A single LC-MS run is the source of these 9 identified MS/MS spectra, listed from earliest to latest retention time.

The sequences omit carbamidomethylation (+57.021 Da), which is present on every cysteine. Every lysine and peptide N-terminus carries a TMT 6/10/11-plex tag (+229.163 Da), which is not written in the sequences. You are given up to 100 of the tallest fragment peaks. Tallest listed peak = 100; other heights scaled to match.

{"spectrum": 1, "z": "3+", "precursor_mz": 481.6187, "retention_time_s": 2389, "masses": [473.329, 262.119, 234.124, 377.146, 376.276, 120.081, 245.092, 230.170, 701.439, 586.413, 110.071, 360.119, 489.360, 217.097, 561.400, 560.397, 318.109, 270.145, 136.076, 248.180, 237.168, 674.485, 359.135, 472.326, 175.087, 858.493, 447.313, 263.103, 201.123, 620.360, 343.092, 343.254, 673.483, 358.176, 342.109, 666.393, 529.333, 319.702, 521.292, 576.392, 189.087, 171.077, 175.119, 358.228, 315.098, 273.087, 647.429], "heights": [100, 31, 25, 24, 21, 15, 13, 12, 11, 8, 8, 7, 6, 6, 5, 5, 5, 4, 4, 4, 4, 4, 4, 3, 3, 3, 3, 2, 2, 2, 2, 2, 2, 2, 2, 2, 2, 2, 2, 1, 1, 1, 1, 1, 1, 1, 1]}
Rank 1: QYVYNVAK
Posterior probability: 90%
Competing matches: -
Molecular formula: C62[13C]8H109N13[15N]2O17 | Monoisotopic mass: 1441.8335 Da
Peak assignments:
136.076,imm Y
230.170,cleaved tag
358.228,b1
376.276,y1
447.313,y2
521.292,b2
620.360,b3

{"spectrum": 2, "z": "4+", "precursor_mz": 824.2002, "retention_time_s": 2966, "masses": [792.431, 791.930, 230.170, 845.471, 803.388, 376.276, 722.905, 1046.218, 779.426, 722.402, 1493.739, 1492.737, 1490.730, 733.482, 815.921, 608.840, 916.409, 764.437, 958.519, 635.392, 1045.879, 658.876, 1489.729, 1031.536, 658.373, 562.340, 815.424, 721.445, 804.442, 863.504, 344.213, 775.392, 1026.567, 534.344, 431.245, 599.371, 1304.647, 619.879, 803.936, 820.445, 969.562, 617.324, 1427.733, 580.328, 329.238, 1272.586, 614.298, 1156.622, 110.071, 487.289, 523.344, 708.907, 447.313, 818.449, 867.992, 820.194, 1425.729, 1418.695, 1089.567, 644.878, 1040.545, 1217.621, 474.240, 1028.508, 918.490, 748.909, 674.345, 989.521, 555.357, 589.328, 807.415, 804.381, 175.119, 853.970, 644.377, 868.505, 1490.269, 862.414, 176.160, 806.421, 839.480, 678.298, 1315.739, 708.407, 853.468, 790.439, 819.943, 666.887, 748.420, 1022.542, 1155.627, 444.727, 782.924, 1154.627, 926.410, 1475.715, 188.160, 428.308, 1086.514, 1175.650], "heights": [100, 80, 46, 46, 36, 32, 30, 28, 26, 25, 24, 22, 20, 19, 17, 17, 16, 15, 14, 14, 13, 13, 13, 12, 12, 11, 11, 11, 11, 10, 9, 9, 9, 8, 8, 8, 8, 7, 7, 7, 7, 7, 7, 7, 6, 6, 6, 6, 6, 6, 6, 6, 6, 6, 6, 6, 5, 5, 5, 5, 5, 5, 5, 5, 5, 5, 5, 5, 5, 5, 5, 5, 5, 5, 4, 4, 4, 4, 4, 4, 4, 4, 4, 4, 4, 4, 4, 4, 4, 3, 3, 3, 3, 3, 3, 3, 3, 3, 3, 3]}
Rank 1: VVGNPFDSRTEQGPQVDETQFKK
Posterior probability: 90%
Competing matches: -
Molecular formula: C137[13C]12H236N35[15N]3O45 | Monoisotopic mass: 3292.7660 Da
Peak assignments:
230.170,cleaved tag
329.238,b1
376.276,y1
428.308,b2
555.357,y5^2
599.371,b4
619.879,y6^2
779.426,y16^3
819.943,parent-NH3^4
820.194,parent-NH3^4+i
820.445,parent-NH3^4+2i
839.480,y10^2
867.992,y11^2
958.519,b7
1028.508,b17^2

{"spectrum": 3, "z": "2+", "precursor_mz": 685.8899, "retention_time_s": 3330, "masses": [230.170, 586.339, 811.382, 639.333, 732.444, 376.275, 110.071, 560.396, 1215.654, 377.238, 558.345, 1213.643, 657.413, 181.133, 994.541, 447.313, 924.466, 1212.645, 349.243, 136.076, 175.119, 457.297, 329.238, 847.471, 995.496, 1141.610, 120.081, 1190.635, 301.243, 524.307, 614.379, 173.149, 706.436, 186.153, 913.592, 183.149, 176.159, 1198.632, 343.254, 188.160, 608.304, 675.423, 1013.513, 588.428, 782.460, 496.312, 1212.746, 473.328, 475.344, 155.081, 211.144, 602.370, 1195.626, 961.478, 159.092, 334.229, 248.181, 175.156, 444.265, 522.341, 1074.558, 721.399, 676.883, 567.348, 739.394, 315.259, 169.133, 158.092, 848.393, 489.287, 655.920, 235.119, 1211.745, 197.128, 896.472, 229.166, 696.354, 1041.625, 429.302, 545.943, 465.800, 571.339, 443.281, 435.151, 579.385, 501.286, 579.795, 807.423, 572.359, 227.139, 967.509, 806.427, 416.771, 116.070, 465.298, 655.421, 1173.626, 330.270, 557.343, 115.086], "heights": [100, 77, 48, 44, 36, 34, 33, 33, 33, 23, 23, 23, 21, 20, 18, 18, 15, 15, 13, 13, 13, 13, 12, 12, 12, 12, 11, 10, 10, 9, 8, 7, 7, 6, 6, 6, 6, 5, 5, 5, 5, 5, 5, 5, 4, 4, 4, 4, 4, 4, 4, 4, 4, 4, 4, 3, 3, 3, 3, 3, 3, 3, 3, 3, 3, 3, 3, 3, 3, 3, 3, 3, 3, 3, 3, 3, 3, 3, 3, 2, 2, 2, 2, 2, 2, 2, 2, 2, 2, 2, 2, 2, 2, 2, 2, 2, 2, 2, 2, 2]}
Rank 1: FFDGDLAK
Posterior probability: 99%
Competing matches: -
Molecular formula: C59[13C]8H101N11[15N]2O17 | Monoisotopic mass: 1369.7647 Da
Peak assignments:
120.081,imm F
230.170,cleaved tag
349.243,a1
376.275,y1
377.238,b1
429.302,y2-H2O
435.151,int(FDGD)
447.313,y2
496.312,a2
524.307,b2
560.396,y3
639.333,b3
657.413,y4-H2O
675.423,y4
676.883,parent-H2O^2
696.354,b4
732.444,y5
811.382,b5
847.471,y6
896.472,a6
924.466,b6
967.509,a7
994.541,y7
995.496,b7

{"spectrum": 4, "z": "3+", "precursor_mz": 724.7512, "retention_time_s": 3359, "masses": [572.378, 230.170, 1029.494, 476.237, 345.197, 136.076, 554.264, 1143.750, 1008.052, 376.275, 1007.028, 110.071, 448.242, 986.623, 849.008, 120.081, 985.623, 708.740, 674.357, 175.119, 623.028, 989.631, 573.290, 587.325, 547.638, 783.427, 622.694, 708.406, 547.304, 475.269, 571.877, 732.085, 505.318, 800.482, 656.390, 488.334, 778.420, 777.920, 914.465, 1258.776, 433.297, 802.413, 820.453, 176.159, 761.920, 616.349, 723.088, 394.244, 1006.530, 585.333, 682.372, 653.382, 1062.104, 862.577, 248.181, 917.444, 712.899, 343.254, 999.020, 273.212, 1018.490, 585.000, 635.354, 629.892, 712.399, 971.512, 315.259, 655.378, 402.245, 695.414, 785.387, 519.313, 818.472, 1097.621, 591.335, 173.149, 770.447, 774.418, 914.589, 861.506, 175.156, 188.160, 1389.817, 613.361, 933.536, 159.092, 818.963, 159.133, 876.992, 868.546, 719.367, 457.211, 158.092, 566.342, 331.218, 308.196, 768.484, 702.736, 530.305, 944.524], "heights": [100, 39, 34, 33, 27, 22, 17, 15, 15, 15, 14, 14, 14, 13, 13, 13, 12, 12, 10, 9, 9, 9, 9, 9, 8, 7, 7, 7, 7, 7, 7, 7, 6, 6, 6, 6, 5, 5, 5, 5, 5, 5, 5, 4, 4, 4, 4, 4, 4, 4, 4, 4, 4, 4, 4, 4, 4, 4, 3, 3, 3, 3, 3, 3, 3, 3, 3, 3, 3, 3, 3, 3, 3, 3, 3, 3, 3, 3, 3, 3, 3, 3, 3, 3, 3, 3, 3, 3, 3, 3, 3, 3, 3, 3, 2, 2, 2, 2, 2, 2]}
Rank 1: DMPPLMDPALKEK
Posterior probability: 99%
Competing matches: -
Molecular formula: C89[13C]12H169N18[15N]3O26S2 | Monoisotopic mass: 2171.2303 Da
Peak assignments:
230.170,cleaved tag
308.196,int(PPL)
345.197,b1
376.275,y1
448.242,a2
457.211,int(PLMD)
476.237,b2
488.334,y4^2
505.318,y2
554.264,int(PPLMD)
566.342,y11^3
572.378,y6^2
573.290,b3
629.892,y7^2
695.414,y8^2
768.484,int(PALKE)
783.427,b5
800.482,y10^2
849.008,y11^2
862.577,y3
914.465,b6
1029.494,b7
1143.750,y6
1258.776,y7
1389.817,y8

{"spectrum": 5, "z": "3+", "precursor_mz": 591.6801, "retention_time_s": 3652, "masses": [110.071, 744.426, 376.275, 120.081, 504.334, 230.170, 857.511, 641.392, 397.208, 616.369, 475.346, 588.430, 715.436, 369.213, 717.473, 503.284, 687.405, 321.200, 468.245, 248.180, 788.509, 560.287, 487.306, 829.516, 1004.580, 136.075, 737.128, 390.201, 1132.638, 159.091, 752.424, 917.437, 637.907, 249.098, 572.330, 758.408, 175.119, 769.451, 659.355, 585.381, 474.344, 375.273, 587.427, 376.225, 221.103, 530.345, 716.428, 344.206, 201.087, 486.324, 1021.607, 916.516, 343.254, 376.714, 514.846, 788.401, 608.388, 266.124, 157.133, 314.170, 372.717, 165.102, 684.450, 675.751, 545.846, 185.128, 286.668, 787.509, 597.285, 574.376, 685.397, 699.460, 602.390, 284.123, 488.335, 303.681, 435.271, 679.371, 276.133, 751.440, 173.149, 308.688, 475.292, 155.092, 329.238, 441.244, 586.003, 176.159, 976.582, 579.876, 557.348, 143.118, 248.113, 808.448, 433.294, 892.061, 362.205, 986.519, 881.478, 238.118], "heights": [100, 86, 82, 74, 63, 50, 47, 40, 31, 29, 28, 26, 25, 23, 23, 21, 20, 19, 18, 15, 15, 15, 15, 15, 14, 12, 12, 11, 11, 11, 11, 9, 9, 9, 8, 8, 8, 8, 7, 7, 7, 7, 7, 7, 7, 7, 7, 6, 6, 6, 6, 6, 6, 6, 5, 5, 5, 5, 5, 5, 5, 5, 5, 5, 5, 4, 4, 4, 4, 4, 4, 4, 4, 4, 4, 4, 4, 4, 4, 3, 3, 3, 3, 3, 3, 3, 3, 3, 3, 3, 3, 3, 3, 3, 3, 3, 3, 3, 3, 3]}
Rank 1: CLLAGLFQHQK
Posterior probability: 99%
Competing matches: -
Molecular formula: C75[13C]8H135N19[15N]2O19S | Monoisotopic mass: 1772.0173 Da
Peak assignments:
110.071,imm H
120.081,imm F
157.133,int(LA-CO)
185.128,int(LA)
230.170,cleaved tag
266.124,int(QH)
276.133,int(FQ)
321.200,y3^2
362.205,a1
376.275,y1
376.714,y4-NH3^2
390.201,b1
475.292,a2
486.324,y2-H2O
487.306,y2-NH3
503.284,b2
504.334,y2
586.003,parent-NH3^3
616.369,b3
641.392,y3
687.405,b4
716.428,a5
744.426,b5
751.440,y4-H2O
752.424,y4-NH3
769.451,y4
829.516,a6
857.511,b6
916.516,y5
976.582,a7
1004.580,b7
1132.638,b8

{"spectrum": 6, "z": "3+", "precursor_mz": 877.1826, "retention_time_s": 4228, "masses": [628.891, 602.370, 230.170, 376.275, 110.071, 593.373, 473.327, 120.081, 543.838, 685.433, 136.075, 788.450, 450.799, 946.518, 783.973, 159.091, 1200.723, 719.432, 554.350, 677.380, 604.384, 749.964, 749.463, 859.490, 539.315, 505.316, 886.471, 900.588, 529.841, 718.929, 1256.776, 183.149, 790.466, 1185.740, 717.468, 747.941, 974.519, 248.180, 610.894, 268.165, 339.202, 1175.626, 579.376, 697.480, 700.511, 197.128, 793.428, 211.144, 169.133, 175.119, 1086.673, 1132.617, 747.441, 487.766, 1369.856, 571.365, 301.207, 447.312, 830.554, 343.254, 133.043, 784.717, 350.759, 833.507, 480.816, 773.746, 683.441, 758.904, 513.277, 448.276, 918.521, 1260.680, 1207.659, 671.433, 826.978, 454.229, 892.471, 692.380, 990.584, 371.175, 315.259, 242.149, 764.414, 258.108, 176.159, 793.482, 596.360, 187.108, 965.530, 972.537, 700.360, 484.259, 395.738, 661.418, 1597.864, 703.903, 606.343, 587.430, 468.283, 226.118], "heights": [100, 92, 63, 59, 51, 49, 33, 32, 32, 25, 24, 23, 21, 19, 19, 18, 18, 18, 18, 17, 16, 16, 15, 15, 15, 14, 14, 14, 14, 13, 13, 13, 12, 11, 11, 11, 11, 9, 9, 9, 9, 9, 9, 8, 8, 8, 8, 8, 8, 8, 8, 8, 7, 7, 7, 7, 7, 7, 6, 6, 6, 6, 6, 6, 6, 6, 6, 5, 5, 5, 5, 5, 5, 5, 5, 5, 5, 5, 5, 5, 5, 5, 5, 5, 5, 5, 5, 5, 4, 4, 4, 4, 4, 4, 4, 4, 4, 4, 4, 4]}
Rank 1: KLAEWVAIQSVSAWPEK
Posterior probability: 99%
Competing matches: -
Molecular formula: C115[13C]12H200N25[15N]3O31 | Monoisotopic mass: 2628.5248 Da
Peak assignments:
159.091,imm W
187.108,int(SV)
230.170,cleaved tag
242.149,int(IQ)
350.759,b2^2
376.275,y1
450.799,b4^2
505.316,y2
543.838,b5^2
587.430,b1
593.373,b6^2
602.370,y3
628.891,b7^2
685.433,b8^2
700.511,b2
749.463,b9^2
749.964,b9^2+i
783.973,b10-H2O^2
788.450,y4
833.507,b11-H2O^2
859.490,y5
900.588,b4
946.518,y6
1086.673,b5
1132.617,y8
1185.740,b6
1256.776,b7
1260.680,y9
1369.856,b8

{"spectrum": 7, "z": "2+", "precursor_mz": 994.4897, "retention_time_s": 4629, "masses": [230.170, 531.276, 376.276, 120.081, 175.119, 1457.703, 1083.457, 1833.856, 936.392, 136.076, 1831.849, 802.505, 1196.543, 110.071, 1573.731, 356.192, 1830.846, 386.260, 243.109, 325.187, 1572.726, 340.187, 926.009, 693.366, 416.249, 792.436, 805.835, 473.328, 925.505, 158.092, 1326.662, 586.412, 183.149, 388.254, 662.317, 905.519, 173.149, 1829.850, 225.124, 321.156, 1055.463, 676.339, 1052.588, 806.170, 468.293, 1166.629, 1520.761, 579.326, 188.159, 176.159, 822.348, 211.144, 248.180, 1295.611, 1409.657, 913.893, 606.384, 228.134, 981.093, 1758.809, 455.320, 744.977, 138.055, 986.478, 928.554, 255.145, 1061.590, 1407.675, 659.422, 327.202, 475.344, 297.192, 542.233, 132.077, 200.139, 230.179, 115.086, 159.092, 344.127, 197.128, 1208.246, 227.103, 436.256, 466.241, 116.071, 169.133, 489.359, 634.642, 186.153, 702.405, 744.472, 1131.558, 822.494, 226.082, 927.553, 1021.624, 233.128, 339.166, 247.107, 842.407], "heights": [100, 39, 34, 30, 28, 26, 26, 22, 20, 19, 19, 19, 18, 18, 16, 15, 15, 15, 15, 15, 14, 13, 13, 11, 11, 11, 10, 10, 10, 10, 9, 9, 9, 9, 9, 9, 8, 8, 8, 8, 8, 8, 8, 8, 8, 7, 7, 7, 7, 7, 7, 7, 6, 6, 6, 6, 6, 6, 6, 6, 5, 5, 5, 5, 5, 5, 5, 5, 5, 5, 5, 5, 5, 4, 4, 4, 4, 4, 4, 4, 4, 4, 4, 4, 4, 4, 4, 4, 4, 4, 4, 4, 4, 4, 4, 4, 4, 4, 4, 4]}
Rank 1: WDMCNFLVNLQYR
Posterior probability: 99%
Competing matches: -
Molecular formula: C87[13C]4H135N22[15N]O23S2 | Monoisotopic mass: 1986.9647 Da
Peak assignments:
120.081,imm F
136.076,imm Y
158.092,y1-NH3
159.092,imm W
175.119,y1
230.170,cleaved tag
321.156,y2-NH3
327.202,int(LVN)
356.192,int(NLQ)
388.254,a1
416.249,b1
466.241,y3
531.276,b2
579.326,y4
662.317,b3
676.339,y5-NH3
693.366,y5
792.436,y6
822.348,b4
905.519,y7
936.392,b5
1052.588,y8
1055.463,a6
1083.457,b6
1166.629,y9
1196.543,b7
1295.611,b8
1326.662,y10
1409.657,b9
1457.703,y11
1572.726,y12
1573.731,y12+i

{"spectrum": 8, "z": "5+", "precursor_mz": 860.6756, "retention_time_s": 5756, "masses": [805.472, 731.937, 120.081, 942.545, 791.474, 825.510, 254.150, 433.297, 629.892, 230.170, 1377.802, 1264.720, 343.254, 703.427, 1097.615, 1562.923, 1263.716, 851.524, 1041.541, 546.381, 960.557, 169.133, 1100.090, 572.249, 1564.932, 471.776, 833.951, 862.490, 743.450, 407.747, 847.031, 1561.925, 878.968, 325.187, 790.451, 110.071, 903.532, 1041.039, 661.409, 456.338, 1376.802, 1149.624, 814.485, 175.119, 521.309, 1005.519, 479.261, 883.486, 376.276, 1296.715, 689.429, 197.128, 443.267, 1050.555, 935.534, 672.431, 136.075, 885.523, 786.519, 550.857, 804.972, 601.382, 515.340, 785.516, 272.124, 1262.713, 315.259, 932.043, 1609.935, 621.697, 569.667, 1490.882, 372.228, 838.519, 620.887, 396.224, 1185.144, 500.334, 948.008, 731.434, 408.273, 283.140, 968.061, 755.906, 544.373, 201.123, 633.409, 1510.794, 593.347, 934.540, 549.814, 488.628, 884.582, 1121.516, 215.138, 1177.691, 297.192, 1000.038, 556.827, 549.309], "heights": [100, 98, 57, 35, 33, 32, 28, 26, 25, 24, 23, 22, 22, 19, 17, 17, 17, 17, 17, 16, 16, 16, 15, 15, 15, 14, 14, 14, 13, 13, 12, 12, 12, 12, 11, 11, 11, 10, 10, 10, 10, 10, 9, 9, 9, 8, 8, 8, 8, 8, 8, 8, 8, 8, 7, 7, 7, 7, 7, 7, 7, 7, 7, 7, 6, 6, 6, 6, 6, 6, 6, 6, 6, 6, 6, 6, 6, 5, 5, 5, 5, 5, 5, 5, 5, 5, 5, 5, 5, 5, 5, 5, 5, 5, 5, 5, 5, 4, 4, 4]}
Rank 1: KLDALTTGFGFPVGAATLADEVGVDVAQHVAEDLGK
Posterior probability: 98%
Competing matches: -
Molecular formula: C185[13C]12H315N44[15N]3O59 | Monoisotopic mass: 4298.3407 Da
Peak assignments:
110.071,imm H
120.081,imm F
169.133,int(PV-CO)
197.128,int(PV)
215.138,int(LT)
230.170,cleaved tag
254.150,int(PVG)
272.124,int(GVD)
325.187,int(PVGA)
376.276,y1
396.224,int(PVGAA)
408.273,b3^2
433.297,y2
471.776,y7-H2O^2
500.334,b5^2
546.381,y3
549.309,y8^2
549.814,y8^2+i
550.857,b6^2
601.382,b7^2
620.887,b8-H2O^2
629.892,b8^2
661.409,y4
703.427,b9^2
731.937,b10^2
755.906,y12^2
790.451,y5
805.472,b11^2
833.951,y14^2
883.486,y15^2
903.532,b13^2
932.043,b14^2
942.545,y7-H2O
948.008,y16^2
960.557,y7
1005.519,y17^2
1041.039,y18^2
1041.541,y18^2+i
1097.615,y8
1296.715,y10
1510.794,y12
1609.935,b11

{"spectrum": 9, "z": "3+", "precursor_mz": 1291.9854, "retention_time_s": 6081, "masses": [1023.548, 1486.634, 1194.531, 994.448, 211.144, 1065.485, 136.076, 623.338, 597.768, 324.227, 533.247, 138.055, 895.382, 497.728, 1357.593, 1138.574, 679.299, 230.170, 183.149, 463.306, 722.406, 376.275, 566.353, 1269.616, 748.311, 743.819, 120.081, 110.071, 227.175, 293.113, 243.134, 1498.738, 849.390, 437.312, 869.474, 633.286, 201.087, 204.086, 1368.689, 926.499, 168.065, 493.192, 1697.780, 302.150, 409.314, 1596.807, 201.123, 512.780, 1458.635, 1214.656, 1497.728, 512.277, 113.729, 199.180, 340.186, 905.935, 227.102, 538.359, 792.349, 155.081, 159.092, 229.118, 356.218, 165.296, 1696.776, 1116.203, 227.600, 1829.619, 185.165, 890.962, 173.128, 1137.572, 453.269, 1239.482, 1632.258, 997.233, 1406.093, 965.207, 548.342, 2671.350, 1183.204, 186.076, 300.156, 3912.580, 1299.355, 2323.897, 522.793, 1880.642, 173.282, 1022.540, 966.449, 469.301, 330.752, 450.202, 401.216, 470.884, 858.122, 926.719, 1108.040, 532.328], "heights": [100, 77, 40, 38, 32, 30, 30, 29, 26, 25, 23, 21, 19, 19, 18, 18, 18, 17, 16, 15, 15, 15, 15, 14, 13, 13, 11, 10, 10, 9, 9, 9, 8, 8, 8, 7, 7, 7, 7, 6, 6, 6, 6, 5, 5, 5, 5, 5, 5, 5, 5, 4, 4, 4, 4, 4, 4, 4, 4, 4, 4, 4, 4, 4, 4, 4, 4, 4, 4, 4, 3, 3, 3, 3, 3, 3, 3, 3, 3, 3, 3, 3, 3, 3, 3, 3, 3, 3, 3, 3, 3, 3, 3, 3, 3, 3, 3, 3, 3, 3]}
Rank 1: QCDDFVAEYEPLLLEILVEVMDPGFVCSK
Posterior probability: 99%
Competing matches: -
Molecular formula: C169[13C]8H275N35[15N]2O53S3 | Monoisotopic mass: 3872.9332 Da
Peak assignments:
120.081,imm F
136.076,imm Y
155.081,int(PG)
183.149,int(PL-CO)
199.180,int(LL-CO)
201.087,int(AE)
201.123,int(VE-CO)
211.144,int(PL)
227.102,int(EP)
227.175,int(LL)
229.118,int(VE)
230.170,cleaved tag
243.134,int(LE)
293.113,int(EY)
300.156,int(VAE)
302.150,int(PGF)
324.227,int(PLL)
340.186,int(EPL)
356.218,int(LLE)
376.275,y1
401.216,int(PGFV)
437.312,int(PLLL)
453.269,int(EPLL)
463.306,y2
469.301,int(LLLE)
493.192,int(AEYE)
512.277,y7^2
512.780,y7^2+i
566.353,int(PLLLE)
623.338,y3
633.286,b3
722.406,y4
748.311,b4
869.474,y5
895.382,b5
926.499,y6
966.449,a6
994.448,b6
1023.548,y7
1065.485,b7
1138.574,y8
1194.531,b8
1269.616,y9
1357.593,b9
1368.689,y10
1458.635,a10
1486.634,b10
1497.728,y11
1596.807,y12
1696.776,b12
1697.780,b12+i

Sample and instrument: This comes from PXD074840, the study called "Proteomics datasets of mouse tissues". Organism(s): Mus musculus. Recorded for this sample: strain: C57BL/6N; sex: male and female mixed in TMT set. Proteolysis: trypsin. Mass spectrometer: Orbitrap Exploris 240. Fragmentation method: HCD.